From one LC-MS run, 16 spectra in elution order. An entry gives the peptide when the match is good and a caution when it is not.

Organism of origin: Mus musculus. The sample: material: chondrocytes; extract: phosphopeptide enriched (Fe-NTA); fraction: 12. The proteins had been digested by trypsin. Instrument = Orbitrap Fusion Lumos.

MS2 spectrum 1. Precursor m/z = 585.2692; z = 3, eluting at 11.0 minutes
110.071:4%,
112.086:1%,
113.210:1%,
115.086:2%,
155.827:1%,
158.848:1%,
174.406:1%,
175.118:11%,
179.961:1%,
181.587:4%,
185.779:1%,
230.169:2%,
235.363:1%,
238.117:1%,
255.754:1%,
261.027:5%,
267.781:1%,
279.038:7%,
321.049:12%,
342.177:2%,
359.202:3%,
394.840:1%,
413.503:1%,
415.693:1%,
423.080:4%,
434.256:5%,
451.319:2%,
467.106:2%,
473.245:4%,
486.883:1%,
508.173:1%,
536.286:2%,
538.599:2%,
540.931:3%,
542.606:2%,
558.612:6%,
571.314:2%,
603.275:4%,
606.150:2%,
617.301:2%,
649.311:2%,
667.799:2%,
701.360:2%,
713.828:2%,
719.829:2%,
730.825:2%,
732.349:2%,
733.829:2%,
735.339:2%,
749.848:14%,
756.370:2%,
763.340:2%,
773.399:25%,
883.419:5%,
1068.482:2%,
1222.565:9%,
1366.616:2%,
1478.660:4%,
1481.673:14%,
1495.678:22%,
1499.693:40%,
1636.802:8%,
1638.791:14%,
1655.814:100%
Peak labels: 110.07 is immonium H; 112.09 is immonium R-NH3; 175.12 is y1; 342.18 is y3-NH3; 359.20 is y3; 434.26 is b1; 473.25 is y4; 571.31 is b2; 649.31 is b9-H3PO4^2+; 756.37 is y7-NH3; 773.40 is y7; 883.42 is b5-H3PO4; 1222.57 is y11-H3PO4
Likeliest peptide: (+304.21)-EHS(+79.97)QDSGRNPSR
Match confidence: firm
Other contenders: none close
Elemental formula: C60[13C]7H110N23[15N]2O28P
Taxon: Mus musculus

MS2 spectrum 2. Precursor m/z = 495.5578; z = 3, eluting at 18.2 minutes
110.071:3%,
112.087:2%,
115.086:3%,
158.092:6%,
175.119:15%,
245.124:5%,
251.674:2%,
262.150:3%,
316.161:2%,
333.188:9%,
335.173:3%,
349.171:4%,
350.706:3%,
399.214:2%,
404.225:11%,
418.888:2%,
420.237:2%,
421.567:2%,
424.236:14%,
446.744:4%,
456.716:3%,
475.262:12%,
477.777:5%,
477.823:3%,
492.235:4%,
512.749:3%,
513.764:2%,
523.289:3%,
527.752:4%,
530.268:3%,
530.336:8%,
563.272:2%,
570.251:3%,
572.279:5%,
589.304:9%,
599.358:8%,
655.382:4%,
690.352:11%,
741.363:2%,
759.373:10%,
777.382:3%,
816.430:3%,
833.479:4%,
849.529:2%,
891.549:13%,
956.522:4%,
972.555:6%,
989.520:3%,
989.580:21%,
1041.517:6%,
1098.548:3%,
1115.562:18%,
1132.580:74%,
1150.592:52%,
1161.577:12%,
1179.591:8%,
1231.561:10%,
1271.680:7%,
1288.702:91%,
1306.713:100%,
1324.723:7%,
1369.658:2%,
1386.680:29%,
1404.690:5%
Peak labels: 112.09 is immonium R-NH3; 158.09 is y1-NH3; 175.12 is y1; 245.12 is y2-NH3; 262.15 is y2; 316.16 is y3-NH3; 333.19 is y3; 349.17 is b3-H3PO4^2+; 404.23 is y4; 456.72 is b5-H3PO4^2+; 475.26 is y5; 492.24 is b6-H3PO4^2+; 527.75 is b7-H3PO4^2+; 530.34 is b2-H3PO4; 563.27 is b8-H3PO4^2+; 572.28 is y6-NH3; 589.30 is y6; 690.35 is y7; 759.37 is y8-H3PO4
Likeliest peptide: (+304.21)-S(+79.97)RS(+79.97)TNAAASR
Match confidence: firm
Other contenders: none close
Elemental formula: C46[13C]7H96N18[15N]2O25P2
Taxon: Mus musculus

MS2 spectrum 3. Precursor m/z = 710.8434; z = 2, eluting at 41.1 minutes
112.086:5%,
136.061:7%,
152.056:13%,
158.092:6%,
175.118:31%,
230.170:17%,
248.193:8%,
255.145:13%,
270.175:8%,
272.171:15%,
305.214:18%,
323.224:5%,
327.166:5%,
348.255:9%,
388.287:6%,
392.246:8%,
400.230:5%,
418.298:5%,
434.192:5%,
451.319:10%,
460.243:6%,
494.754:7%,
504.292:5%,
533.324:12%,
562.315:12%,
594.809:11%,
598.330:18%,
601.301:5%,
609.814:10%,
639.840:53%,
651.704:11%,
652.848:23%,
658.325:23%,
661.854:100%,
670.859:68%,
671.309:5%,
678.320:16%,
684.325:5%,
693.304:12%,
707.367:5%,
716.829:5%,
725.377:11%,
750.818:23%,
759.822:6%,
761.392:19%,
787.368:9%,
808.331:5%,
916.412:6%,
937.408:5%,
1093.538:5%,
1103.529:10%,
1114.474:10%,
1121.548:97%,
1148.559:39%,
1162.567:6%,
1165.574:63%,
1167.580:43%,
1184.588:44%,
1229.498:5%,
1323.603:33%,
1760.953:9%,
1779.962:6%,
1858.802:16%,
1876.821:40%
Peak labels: 112.09 is immonium R-NH3; 158.09 is y1-NH3; 175.12 is y1; 255.15 is y2-NH3; 272.17 is y2; 305.21 is cleaved tag; 327.17 is int(PTQ); 392.25 is b1; 400.23 is y3; 562.32 is b3-H3PO4; 598.33 is y5; 661.85 is precursor-H3PO4^2+; 725.38 is b4-H3PO4; 761.39 is y6
Likeliest peptide: (+304.21)-STS(+79.97)YPTQPR
Match confidence: fair
Other contenders: (+304.21)-ST(+79.97)SYPTQPR (speculative)
Too few site-determining ions to place the modification firmly.
Taxon: Mus musculus

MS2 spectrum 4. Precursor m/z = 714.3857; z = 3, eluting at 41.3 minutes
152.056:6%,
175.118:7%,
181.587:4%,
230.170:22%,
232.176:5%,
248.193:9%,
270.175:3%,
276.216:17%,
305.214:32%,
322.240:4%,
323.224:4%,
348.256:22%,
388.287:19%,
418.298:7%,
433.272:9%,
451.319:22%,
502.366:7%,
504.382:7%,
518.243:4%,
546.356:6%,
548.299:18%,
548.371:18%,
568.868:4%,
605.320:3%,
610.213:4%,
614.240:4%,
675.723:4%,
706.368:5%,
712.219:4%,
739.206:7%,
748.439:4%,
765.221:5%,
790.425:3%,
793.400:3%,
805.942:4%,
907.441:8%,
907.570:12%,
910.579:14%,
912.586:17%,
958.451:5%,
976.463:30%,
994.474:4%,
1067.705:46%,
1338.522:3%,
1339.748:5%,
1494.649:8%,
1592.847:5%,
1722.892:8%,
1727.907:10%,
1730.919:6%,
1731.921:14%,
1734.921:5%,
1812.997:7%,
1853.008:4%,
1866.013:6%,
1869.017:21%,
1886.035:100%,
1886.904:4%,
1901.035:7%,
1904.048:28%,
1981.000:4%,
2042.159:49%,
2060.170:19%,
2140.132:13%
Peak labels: 305.21 is cleaved tag; 433.27 is b1; 451.32 is y1; 548.30 is b2; 568.87 is y5-H3PO4^2+; 605.32 is b3; 706.37 is b4; 748.44 is y9-H3PO4^2+; 793.40 is b5; 907.44 is b6; 976.46 is b7-H3PO4; 1067.71 is y4; 1592.85 is b10-H3PO4
Likeliest peptide: (+304.21)-QDGTSNS(+79.97)PSK(+304.21)K(+304.21)
Match confidence: firm
Other contenders: none close
Elemental formula: C69[13C]21H153N18[15N]6O32P
Taxon: Mus musculus

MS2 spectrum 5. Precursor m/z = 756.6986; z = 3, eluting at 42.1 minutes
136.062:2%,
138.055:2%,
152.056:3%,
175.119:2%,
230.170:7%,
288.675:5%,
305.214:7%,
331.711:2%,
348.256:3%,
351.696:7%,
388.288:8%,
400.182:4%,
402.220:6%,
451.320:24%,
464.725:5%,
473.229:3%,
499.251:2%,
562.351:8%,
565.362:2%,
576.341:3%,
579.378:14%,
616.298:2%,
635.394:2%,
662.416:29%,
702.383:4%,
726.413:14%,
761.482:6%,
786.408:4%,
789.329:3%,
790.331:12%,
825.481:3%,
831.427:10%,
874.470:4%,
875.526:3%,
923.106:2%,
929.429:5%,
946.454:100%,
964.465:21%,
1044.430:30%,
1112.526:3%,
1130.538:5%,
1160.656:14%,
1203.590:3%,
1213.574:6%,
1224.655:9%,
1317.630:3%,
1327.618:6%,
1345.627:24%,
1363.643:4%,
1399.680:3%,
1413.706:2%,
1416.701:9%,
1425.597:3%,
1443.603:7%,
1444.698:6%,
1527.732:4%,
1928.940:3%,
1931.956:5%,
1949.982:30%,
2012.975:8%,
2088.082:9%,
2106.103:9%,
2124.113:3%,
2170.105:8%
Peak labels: 288.68 is b2^2+; 305.21 is cleaved tag; 351.70 is b4-H3PO4^2+; 400.18 is int(PSTN); 451.32 is y1; 499.25 is int(PSTNV); 562.35 is y2-NH3; 576.34 is b2; 579.38 is y2; 616.30 is b9-H3PO4^2+; 662.42 is y3-CH4SO; 702.38 is b4-H3PO4; 726.41 is y3; 761.48 is y4-CH4SO; 825.48 is y4; 831.43 is b5-H3PO4; 875.53 is y5-CH4SO; 946.45 is b6-H3PO4; 1044.43 is b6; 1130.54 is b8-H3PO4; 1160.66 is y8-CH4SO; 1224.66 is y8; 1345.63 is b10-H3PO4; 1425.60 is b10-H2O; 1443.60 is b10; 1444.70 is b11-H3PO4
Likeliest peptide: (+304.21)-RDGS(+79.97)EDPSTNVM(+15.99)QK(+304.21)
Match confidence: firm
Other contenders: none close
Elemental formula: C77[13C]14H153N22[15N]4O36PS
Taxon: Mus musculus

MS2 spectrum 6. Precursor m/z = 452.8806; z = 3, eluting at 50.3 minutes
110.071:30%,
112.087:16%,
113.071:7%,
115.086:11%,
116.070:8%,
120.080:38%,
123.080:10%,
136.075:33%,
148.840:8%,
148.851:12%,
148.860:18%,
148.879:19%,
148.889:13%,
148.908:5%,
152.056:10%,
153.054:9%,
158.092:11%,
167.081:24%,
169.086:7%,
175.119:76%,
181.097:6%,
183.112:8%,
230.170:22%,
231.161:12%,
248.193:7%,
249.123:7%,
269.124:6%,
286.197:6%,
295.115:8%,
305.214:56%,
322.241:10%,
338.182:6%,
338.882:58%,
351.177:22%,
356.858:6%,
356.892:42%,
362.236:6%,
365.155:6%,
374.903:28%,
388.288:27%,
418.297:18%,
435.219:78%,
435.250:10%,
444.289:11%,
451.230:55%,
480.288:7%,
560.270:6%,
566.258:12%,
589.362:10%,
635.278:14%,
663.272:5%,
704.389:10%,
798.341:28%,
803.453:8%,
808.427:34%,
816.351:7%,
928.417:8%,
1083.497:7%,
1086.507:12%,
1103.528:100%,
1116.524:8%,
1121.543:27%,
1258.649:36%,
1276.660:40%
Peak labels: 112.09 is immonium R-NH3; 120.08 is immonium F; 136.08 is immonium Y; 158.09 is y1-NH3; 175.12 is y1; 231.16 is b1^2+; 305.21 is cleaved tag; 451.23 is y3; 566.26 is y4; 635.28 is y5-H3PO4; 798.34 is y6-H3PO4; 808.43 is b4-H3PO4
Likeliest peptide: (+304.21)-RYS(+79.97)DFER
Match confidence: firm
Other contenders: none close
Elemental formula: C50[13C]7H87N14[15N]2O20P

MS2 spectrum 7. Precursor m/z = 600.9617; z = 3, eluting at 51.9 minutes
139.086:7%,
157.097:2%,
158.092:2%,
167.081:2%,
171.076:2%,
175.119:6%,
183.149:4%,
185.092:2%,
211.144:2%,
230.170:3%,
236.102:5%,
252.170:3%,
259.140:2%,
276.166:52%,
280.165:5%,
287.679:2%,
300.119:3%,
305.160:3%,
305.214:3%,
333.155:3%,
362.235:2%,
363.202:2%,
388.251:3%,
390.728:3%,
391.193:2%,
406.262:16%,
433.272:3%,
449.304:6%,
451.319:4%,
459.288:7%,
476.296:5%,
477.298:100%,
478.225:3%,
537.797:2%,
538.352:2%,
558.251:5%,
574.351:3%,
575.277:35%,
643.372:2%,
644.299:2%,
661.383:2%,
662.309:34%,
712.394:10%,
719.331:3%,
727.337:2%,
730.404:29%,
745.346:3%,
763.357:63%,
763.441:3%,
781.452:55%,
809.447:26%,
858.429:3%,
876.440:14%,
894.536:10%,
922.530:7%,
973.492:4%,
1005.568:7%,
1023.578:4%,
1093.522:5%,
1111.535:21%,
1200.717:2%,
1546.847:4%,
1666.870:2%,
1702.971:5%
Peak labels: 157.10 is int(PS-CO); 158.09 is y1-NH3; 167.08 is int(PS-H2O); 175.12 is y1; 183.15 is int(PL-CO); 185.09 is int(PS); 211.14 is int(PL); 259.14 is y2-NH3; 276.17 is y2; 300.12 is int(PSD); 305.21 is cleaved tag; 391.19 is y3; 406.26 is b1; 449.30 is a2; 459.29 is b2-H2O; 477.30 is b2; 478.23 is y4; 558.25 is y5-NH3; 574.35 is b3; 575.28 is y5; 643.37 is b4-H2O; 644.30 is y6-H2O; 661.38 is b4; 662.31 is y6; 730.40 is b5-H3PO4; 745.35 is y7-H2O; 763.36 is y7; 858.43 is y8-H2O; 876.44 is y8; 973.49 is y9
Likeliest peptide: (+304.21)-TAPSS(+79.97)PLTSPSDTR
Match confidence: firm
Other contenders: none close
Elemental formula: C66[13C]7H123N18[15N]2O30P
Taxon: Mus musculus

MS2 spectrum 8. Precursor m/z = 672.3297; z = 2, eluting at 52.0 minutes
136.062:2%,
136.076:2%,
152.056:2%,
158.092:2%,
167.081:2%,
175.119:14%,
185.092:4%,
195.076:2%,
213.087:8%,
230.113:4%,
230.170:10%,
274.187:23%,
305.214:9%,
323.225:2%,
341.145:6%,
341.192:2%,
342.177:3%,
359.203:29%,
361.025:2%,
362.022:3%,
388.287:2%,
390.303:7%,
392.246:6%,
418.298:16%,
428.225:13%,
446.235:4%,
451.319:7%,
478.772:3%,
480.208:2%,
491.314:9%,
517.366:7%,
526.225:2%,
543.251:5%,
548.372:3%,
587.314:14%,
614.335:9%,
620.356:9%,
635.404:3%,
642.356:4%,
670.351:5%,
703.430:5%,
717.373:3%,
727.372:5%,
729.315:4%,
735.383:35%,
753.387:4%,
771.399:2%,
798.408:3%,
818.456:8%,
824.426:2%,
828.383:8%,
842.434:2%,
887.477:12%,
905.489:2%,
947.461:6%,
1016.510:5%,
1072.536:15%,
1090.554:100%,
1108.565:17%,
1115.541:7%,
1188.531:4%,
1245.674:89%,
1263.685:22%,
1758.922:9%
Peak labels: 158.09 is y1-NH3; 175.12 is y1; 305.21 is cleaved tag; 341.19 is y3-H2O; 342.18 is y3-NH3; 359.20 is y3; 390.30 is a1; 418.30 is b1; 428.23 is y4-H3PO4; 517.37 is b2; 543.25 is y5-H3PO4; 703.43 is b4; 729.32 is y7-H3PO4; 818.46 is b5; 828.38 is y8-H3PO4; 887.48 is b6-H3PO4
Likeliest peptide: (+304.21)-IVGEDS(+79.97)PSR
Match confidence: firm
Other contenders: none close
Elemental formula: C47[13C]7H92N13[15N]2O22P
Taxon: Mus musculus

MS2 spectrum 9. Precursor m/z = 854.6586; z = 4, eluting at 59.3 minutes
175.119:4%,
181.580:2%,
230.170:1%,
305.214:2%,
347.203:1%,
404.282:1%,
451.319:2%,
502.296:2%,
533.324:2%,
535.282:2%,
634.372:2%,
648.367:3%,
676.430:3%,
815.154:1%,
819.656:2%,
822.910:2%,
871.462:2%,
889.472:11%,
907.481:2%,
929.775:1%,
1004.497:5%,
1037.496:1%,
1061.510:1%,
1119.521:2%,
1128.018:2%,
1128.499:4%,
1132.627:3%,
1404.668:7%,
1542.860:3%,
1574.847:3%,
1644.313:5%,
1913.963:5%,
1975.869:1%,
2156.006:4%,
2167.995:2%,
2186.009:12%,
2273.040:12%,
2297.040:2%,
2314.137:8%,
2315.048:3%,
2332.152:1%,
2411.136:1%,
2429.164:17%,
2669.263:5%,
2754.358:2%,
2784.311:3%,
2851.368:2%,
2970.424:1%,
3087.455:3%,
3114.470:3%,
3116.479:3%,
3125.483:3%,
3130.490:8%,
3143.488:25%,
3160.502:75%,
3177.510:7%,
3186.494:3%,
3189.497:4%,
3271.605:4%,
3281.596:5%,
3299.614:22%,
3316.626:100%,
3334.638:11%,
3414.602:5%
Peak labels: 175.12 is y1; 305.21 is cleaved tag; 347.20 is y3; 404.28 is b1; 502.30 is b6^2+; 533.32 is b2; 535.28 is y5; 634.37 is b3; 648.37 is y6; 889.47 is y9-H3PO4; 1004.50 is y10-H3PO4; 1119.52 is y11-H3PO4; 1132.63 is b7; 1404.67 is y13-H3PO4; 1574.85 is b11; 1913.96 is b14; 1975.87 is y18-H3PO4; 2186.01 is y20-H3PO4; 2314.14 is b17; 2315.05 is y21-H3PO4; 2411.14 is b18-H2O; 2429.16 is b18
Likeliest peptide: (+304.21)-VETVNREPLTMHSDREDDTAS(+79.97)ISTATR
Match confidence: tentative
Other contenders: (+304.21)-VETVNREPLTMHSDREDDT(+79.97)ASISTATR (speculative)
Too few site-determining ions to place the modification firmly.
Taxon: Mus musculus

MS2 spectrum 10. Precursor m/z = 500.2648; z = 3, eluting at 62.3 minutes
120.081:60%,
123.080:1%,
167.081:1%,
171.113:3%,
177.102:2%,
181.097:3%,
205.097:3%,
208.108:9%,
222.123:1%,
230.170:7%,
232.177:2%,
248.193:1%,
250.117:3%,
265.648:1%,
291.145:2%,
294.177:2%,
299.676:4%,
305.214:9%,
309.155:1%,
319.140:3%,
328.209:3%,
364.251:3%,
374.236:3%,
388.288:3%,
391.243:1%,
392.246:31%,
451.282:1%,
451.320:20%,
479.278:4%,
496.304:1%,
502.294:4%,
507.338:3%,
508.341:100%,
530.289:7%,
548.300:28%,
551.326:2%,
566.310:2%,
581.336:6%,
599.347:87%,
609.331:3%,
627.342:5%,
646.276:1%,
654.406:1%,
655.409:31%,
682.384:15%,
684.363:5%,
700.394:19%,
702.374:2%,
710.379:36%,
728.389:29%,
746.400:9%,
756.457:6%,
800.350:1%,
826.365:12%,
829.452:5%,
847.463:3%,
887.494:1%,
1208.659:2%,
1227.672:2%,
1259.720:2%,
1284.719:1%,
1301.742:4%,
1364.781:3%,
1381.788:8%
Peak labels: 120.08 is immonium F; 177.10 is int(FG-CO); 205.10 is int(FG); 305.21 is cleaved tag; 328.21 is y3^2+; 364.25 is a1; 392.25 is b1; 451.28 is a2; 451.32 is y1; 479.28 is b2; 508.34 is y2; 548.30 is b3-H3PO4; 646.28 is b3; 655.41 is y3; 746.40 is b5-H3PO4; 756.46 is y4; 826.37 is b5-H2O
Likeliest peptide: (+304.21)-SSS(+79.97)PTFGK(+304.21)
Match confidence: firm
Other contenders: none close
Elemental formula: C51[13C]14H106N11[15N]4O22P
Taxon: Mus musculus

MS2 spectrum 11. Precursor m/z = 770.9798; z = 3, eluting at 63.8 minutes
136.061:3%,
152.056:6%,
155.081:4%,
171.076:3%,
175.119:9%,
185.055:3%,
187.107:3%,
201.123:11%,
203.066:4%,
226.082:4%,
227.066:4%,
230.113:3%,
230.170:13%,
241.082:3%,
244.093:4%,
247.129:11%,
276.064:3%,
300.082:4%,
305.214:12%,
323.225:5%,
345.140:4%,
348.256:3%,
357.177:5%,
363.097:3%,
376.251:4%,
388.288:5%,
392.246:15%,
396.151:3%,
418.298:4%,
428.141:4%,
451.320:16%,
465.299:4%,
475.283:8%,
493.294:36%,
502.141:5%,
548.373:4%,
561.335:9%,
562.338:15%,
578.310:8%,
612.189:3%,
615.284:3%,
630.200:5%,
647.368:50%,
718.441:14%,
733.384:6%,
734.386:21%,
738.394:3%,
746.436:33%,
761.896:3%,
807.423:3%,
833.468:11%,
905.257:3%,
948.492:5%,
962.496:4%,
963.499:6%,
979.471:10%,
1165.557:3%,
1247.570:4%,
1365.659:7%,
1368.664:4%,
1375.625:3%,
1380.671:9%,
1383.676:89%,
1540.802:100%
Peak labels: 247.13 is y2; 305.21 is cleaved tag; 345.14 is int(TQD); 357.18 is y3-H2O; 363.10 is int(C(+57.02)DS); 392.25 is b1; 465.30 is a2; 475.28 is b2-H2O; 493.29 is b2; 647.37 is b4; 718.44 is a5; 746.44 is b5; 833.47 is b6; 948.49 is b7; 1247.57 is b10-H3PO4; 1375.63 is b11-H3PO4
Likeliest peptide: (+304.21)-STPGVSDDS(+79.97)DQC(+57.02)DSTQDI
Match confidence: tentative
Other contenders: (+304.21)-STPGVSDDSDQC(+57.02)DS(+79.97)TQDI (speculative); (+304.21)-STPGVSDDSDQC(+57.02)DST(+79.97)QDI (speculative)
Too few site-determining ions to place the modification firmly.
Taxon: Mus musculus

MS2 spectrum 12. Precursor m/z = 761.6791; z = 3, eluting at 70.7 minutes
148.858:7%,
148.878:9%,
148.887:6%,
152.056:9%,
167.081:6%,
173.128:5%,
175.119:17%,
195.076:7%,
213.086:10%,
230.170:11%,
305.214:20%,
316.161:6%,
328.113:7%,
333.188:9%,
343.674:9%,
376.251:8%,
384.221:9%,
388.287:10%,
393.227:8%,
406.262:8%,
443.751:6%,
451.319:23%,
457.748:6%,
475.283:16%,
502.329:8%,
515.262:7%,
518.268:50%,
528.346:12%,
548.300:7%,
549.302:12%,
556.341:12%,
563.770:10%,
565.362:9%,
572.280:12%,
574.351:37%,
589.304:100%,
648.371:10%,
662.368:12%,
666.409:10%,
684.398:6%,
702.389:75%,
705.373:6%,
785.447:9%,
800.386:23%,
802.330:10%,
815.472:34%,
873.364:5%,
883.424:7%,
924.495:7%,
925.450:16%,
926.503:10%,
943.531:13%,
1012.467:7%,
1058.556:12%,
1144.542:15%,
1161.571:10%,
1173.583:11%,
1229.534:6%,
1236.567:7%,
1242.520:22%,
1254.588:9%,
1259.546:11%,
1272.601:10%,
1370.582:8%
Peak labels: 175.12 is y1; 305.21 is cleaved tag; 316.16 is y3-NH3; 333.19 is y3; 406.26 is b1; 475.28 is b2-H3PO4; 518.27 is y5; 572.28 is y6-NH3; 574.35 is b3-H3PO4; 589.30 is y6; 702.39 is y7; 800.39 is b4; 815.47 is y8; 883.42 is b5-H3PO4; 926.50 is y9-NH3; 943.53 is y9; 1012.47 is b6-H3PO4; 1058.56 is y10; 1173.58 is y11; 1242.52 is b8-H3PO4; 1370.58 is b9-H3PO4
Likeliest peptide: (+304.21)-TS(+79.97)VQT(+79.97)EDDQLIAGQSAR
Match confidence: firm
Other contenders: none close
Elemental formula: C81[13C]7H150N24[15N]2O40P2

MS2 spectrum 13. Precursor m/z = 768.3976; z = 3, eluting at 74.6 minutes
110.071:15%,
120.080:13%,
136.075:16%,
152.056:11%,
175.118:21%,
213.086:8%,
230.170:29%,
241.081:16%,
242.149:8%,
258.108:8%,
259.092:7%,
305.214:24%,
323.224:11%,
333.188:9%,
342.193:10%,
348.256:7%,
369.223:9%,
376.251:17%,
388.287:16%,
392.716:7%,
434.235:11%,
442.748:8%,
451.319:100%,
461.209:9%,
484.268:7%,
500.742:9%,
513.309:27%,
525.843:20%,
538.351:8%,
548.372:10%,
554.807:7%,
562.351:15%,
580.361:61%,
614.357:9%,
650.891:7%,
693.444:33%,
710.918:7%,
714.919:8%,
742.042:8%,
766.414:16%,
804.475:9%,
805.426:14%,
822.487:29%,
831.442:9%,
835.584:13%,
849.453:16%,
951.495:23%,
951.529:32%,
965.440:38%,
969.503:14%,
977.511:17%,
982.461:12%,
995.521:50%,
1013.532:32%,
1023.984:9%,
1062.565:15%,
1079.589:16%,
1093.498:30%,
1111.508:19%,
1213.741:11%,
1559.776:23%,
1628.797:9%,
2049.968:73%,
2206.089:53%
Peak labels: 110.07 is immonium H; 241.08 is int(EE-H2O); 242.15 is int(QL); 258.11 is int(QE); 259.09 is int(EE); 305.21 is cleaved tag; 342.19 is b4-H3PO4^2+; 348.26 is a1; 376.25 is b1; 392.72 is b5-H3PO4^2+; 451.32 is y1; 513.31 is b2; 562.35 is y2-H2O; 580.36 is y2; 614.36 is b3; 693.44 is y3; 804.48 is y4-H2O; 822.49 is y4; 951.53 is y5; 965.44 is b6-H2O; 1013.53 is b7-H3PO4; 1062.57 is y6-NH3; 1079.59 is y6; 1093.50 is b7-H2O; 1111.51 is b7
Likeliest peptide: (+304.21)-AHTS(+79.97)TTQLQEELEK(+304.21)
Match confidence: good
Other contenders: none close
Elemental formula: C83[13C]14H162N21[15N]4O36P
Taxon: Mus musculus

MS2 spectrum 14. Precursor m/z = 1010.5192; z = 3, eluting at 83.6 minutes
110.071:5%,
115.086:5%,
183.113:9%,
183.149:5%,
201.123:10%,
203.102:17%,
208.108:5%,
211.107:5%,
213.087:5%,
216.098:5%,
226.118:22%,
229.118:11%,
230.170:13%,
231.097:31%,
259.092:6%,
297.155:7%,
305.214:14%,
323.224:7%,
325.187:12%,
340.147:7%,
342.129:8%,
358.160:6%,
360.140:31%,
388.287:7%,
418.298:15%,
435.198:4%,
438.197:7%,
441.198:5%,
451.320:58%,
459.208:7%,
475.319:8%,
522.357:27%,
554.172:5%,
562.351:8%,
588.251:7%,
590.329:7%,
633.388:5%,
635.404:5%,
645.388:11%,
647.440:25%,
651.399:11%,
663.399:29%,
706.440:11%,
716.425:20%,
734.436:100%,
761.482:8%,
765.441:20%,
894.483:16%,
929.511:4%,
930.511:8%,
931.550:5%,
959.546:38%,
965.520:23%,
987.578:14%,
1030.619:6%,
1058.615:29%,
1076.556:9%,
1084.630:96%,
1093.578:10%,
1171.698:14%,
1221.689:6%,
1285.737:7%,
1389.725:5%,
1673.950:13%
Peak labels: 216.10 is int(NT); 226.12 is int(PQ); 297.16 is int(APQ); 305.21 is cleaved tag; 325.19 is int(PQV); 418.30 is b1; 451.32 is y1; 475.32 is b2; 522.36 is y2; 562.35 is b3; 633.39 is y3-H2O; 635.40 is a4; 645.39 is b4-H2O; 651.40 is y3; 663.40 is b4; 706.44 is a5; 716.43 is b5-H2O; 734.44 is b5; 765.44 is y4; 894.48 is y5; 931.55 is a7; 959.55 is b7; 965.52 is y6; 1030.62 is a8; 1058.62 is b8; 1076.56 is y7-NH3; 1093.58 is y7; 1171.70 is b9; 1285.74 is b10; 1389.73 is y10
Likeliest peptide: (+304.21)-LGSTAPQVLNTSS(+79.97)PAQQAENEAK(+304.21)
Match confidence: fair
Other contenders: (+304.21)-LGSTAPQVLNTS(+79.97)SPAQQAENEAK(+304.21) (speculative); (+304.21)-LGSTAPQVLNT(+79.97)SSPAQQAENEAK(+304.21) (speculative)
Too few site-determining ions to place the modification firmly.
Taxon: Mus musculus

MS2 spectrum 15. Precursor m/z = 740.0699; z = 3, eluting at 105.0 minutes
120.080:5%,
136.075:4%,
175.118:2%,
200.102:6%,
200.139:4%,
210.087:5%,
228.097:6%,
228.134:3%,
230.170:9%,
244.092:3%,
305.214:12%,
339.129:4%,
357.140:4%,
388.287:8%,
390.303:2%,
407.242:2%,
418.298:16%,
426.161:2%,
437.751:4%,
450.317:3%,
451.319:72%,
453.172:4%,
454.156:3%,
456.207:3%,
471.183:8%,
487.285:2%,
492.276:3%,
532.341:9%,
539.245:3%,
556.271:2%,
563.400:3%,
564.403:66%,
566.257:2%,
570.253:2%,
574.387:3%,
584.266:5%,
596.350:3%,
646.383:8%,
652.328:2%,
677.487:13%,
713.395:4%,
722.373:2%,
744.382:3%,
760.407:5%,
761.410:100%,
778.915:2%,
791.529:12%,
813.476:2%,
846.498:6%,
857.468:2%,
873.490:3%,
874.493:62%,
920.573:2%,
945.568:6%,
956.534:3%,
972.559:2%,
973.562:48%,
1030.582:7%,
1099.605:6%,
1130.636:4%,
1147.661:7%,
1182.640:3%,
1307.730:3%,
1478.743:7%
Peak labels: 200.14 is int(NL-CO); 228.13 is int(NL); 244.09 is int(EN); 305.21 is cleaved tag; 390.30 is a1; 418.30 is b1; 451.32 is y1; 532.34 is b2; 564.40 is y2; 646.38 is b3; 677.49 is y3; 744.38 is b4-NH3; 761.41 is b4; 791.53 is y4; 846.50 is a5; 857.47 is b5-NH3; 874.49 is b5; 920.57 is y5; 945.57 is a6; 956.53 is b6-NH3; 973.56 is b6; 1030.58 is b7; 1099.61 is b8-H3PO4; 1147.66 is y8-H3PO4
Likeliest peptide: (+304.21)-LNNDLVGS(+79.97)TENLLK(+304.21)
Match confidence: fair
Other contenders: (+304.21)-LNNDLVGST(+79.97)ENLLK(+304.21) (speculative)
Too few site-determining ions to place the modification firmly.
Taxon: Mus musculus

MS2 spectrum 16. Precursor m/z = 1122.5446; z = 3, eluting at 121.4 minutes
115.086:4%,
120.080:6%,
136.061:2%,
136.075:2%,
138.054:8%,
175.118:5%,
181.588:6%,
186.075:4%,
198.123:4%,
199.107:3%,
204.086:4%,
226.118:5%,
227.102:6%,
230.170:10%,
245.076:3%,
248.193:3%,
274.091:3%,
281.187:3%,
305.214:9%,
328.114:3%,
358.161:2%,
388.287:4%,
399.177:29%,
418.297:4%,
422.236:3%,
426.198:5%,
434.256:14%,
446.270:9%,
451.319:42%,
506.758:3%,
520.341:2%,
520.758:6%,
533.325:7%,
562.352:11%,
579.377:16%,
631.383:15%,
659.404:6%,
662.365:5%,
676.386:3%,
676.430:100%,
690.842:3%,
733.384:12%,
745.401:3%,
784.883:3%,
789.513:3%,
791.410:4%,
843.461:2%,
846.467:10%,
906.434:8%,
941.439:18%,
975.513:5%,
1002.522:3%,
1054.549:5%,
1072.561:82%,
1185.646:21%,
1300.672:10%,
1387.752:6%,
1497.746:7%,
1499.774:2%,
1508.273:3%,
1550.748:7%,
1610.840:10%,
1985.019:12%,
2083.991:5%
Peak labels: 175.12 is y1; 305.21 is cleaved tag; 422.24 is b5-H3PO4^2+; 446.27 is y4; 520.76 is b6^2+; 631.38 is b3-H3PO4; 690.84 is b10-H2O^2+; 733.38 is y7; 784.88 is b12-H2O^2+; 843.46 is b5-H3PO4; 846.47 is y8; 941.44 is b5; 975.51 is y9; 1054.55 is y10-H2O; 1072.56 is y10; 1185.65 is y11; 1300.67 is y12; 1387.75 is b11-H3PO4; 1497.75 is y14-H3PO4; 1610.84 is y15-H3PO4
Likeliest peptide: (+304.21)-TRS(+79.97)PDVISSASTALS(+79.97)QDIPEIASEALSR
Match confidence: tentative
Other contenders: (+304.21)-TRS(+79.97)PDVIS(+79.97)SASTALSQDIPEIASEALSR (speculative); (+304.21)-TRS(+79.97)PDVISS(+79.97)ASTALSQDIPEIASEALSR (speculative); (+304.21)-TRS(+79.97)PDVISSAST(+79.97)ALSQDIPEIASEALSR (speculative)
Too few site-determining ions to place the modification firmly.
Taxon: Mus musculus